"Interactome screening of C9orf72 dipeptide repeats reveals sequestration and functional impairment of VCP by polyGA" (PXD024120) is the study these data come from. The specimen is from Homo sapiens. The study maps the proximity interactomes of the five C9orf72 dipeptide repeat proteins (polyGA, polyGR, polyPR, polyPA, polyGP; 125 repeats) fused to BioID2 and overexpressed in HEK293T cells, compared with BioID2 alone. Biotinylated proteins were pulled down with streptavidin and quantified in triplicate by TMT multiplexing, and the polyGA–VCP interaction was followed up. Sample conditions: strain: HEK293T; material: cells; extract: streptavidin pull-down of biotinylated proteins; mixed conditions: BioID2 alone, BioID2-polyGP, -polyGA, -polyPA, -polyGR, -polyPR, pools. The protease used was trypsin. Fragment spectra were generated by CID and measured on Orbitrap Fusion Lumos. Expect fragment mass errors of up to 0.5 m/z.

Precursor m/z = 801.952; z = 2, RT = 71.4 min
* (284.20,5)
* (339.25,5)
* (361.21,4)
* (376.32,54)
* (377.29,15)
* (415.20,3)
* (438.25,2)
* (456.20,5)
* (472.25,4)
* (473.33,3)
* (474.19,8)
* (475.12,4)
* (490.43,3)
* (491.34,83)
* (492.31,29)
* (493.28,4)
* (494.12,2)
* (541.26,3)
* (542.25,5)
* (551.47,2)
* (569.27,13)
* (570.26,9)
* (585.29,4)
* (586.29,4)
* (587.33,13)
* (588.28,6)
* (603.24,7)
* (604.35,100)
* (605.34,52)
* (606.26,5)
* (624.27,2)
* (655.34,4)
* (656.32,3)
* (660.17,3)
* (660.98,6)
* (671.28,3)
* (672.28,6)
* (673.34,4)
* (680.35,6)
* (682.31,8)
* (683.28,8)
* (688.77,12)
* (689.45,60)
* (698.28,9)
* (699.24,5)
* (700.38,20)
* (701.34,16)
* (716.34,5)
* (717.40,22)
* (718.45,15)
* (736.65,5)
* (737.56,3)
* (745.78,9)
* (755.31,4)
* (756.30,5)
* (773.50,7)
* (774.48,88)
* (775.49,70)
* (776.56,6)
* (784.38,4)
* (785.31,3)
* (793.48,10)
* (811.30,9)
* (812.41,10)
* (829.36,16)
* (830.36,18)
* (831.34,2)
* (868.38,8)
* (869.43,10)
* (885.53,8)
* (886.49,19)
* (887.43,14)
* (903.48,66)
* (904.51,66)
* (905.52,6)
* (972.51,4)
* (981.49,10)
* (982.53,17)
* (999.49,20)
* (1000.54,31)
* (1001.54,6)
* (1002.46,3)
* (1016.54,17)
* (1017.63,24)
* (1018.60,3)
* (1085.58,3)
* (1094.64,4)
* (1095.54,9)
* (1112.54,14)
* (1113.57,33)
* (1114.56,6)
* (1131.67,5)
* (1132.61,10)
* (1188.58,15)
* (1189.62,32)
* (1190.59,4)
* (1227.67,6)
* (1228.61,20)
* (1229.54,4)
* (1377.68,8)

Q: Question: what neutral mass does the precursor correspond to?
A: Applying (m/z − 1.00728) × 2 yields 1601.889 Da.

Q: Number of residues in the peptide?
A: Residues: 13.

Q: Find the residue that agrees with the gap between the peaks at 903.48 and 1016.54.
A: Observed 113.06, residue mass 113.08, matched to leucine or isoleucine (L/I).

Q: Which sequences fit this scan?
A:
* LLGMGDIEGLIDK(tmt) - 99%

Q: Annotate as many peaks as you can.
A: 284.20 = b(3), 376.32 = y(1), 377.29 = y(1) M+1, 415.20 = b(4), 472.25 = b(5), 474.19 = y(2)-NH3, 491.34 = y(2), 492.31 = y(2) M+1, 569.27 = b(6)-H2O, 587.33 = b(6) or y(3)-NH3, 604.35 = y(3), 605.34 = y(3) M+1, 682.31 = b(7)-H2O, 688.77 = y(11)²⁺, 700.38 = b(7), 717.40 = y(4), 774.48 = y(5), 811.30 = b(8)-H2O, 829.36 = b(8), 868.38 = b(9)-H2O, 885.53 = y(6)-H2O, 886.49 = b(9) or y(6)-NH3, 903.48 = y(6), 981.49 = b(10)-H2O, 999.49 = b(10), 1016.54 = y(7), 1094.64 = b(11)-H2O, 1112.54 = b(11), 1131.67 = y(8), 1188.58 = y(9), 1227.67 = b(12)

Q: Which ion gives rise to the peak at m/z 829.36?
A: The ion observed at m/z 829.36 is b(8). It represents the first 8 residues (LLGMGDIE), charge 1+.

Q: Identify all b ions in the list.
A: b3, b4, b5, b7, b8, b10, b11 and b12.